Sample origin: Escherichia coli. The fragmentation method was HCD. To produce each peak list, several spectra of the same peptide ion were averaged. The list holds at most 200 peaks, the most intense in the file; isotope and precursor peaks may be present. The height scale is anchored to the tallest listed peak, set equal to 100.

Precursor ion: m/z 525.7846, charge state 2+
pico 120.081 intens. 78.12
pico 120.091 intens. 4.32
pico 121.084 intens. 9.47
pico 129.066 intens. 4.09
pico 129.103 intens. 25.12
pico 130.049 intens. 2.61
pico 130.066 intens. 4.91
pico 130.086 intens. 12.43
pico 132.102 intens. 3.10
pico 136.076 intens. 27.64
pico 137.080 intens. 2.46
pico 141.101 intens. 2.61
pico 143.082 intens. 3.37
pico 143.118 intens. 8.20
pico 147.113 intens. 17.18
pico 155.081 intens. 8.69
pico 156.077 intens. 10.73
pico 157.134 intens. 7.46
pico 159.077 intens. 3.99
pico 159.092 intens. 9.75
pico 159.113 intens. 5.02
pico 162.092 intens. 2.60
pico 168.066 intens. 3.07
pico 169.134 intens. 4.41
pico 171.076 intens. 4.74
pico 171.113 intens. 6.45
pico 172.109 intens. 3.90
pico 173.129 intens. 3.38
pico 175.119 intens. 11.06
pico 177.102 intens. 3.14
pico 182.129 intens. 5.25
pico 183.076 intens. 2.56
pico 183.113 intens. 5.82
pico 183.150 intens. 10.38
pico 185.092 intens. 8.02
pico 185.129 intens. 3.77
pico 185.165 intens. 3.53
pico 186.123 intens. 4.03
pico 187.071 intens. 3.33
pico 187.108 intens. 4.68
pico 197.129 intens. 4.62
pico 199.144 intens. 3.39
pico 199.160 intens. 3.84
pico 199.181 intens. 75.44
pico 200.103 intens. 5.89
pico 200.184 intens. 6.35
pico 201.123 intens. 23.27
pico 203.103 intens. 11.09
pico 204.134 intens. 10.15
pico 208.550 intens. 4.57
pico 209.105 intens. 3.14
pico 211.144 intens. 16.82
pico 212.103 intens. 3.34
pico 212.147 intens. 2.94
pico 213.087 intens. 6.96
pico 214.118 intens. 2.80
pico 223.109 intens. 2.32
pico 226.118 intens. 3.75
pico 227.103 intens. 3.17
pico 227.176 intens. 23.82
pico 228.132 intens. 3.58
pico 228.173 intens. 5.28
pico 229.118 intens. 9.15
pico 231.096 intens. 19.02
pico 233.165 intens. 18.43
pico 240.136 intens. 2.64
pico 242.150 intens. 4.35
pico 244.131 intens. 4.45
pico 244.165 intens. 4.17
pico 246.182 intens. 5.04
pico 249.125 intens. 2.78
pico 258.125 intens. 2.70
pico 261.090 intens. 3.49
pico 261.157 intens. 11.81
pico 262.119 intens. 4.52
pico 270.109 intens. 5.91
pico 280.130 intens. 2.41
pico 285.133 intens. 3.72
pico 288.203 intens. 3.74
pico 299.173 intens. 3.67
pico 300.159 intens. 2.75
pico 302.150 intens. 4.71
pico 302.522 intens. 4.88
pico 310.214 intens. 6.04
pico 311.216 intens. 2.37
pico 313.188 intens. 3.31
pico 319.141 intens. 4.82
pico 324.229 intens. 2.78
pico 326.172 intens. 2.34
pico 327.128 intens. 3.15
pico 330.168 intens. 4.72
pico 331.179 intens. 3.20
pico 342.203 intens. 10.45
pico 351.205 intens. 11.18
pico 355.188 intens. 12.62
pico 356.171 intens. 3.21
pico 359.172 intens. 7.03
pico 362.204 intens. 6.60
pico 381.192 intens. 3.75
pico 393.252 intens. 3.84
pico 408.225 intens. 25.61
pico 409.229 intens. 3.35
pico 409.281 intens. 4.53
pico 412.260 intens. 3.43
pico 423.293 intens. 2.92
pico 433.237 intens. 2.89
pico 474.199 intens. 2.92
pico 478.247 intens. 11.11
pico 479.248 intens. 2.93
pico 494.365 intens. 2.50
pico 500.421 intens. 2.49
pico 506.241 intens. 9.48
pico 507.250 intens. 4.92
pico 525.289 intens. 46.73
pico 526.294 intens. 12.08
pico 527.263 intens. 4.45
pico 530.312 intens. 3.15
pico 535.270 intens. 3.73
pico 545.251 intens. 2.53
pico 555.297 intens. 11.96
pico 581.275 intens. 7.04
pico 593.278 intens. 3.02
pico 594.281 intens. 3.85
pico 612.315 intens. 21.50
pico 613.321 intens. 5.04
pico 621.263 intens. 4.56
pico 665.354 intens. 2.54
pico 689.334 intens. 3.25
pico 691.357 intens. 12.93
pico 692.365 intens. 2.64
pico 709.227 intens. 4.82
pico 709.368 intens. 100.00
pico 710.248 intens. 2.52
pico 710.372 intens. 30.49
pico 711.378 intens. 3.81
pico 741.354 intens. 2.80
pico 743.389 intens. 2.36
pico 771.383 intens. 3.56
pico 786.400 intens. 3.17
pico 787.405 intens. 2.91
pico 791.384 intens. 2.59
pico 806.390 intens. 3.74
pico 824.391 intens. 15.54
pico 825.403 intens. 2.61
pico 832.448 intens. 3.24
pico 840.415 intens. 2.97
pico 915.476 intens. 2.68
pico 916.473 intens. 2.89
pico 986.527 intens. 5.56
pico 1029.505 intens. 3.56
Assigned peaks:
147.113 y1
204.134 y2
351.205 y3
408.225 y4
555.297 y5
612.315 y6
709.368 y7
355.188 y7(2+)
824.391 y8
227.176 b2
342.203 b3
129.103 y1-H2O
130.086 y1-NH3
186.123 y2-H2O
187.108 y2-NH3
806.390 y8-H2O
199.181 a2
155.081 int. PG
185.092 int. DP-CO
201.123 int. LD-CO
213.087 int. DP
229.118 int. LD
262.119 int. GFG
270.109 int. DPG
302.150 int. PGF
326.172 int. LDP
359.172 int. PGFG
506.241 int. PGFGF
120.081 F immonium
121.084 F immonium M+1
200.184 a2 M+1
409.229 y4 M+1
507.250 int. PGFGF M+1
613.321 y6 M+1
710.372 y7 M+1
711.378 y7 M+2
825.403 y8 M+1
Proposed sequence: LLDPGFGFGK
Certainty: very strong, 99%
Formula: C51H75N11O13 | Explained intensity: 51% | Backbone bonds with an ion: 8 of 9 | Source protein: Dihydropteroate synthase (folP, P0AC13)